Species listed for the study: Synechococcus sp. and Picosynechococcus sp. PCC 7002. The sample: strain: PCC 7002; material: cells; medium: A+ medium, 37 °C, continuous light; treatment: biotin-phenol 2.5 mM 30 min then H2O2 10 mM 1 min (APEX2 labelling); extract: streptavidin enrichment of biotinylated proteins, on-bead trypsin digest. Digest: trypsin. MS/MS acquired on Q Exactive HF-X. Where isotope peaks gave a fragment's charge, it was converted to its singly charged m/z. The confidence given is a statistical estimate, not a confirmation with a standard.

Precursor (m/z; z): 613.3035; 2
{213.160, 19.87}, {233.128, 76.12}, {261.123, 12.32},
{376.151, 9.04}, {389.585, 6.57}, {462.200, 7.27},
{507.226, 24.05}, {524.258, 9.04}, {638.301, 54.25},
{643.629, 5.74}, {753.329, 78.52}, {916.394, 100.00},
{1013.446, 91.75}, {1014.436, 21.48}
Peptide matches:
1) LVPYDNW(ox)FR [70%]
Measured neutral mass: 1224.592 Da
Peaks accounted for: 213.16 [b2]; 233.13 [PY-CO internal]; 261.12 [PY internal]; 376.15 [PYD internal]; 507.23 [y7++]; 524.26 [y3]; 638.30 [y4]; 753.33 [y5]; 916.39 [y6]; 1013.45 [y7]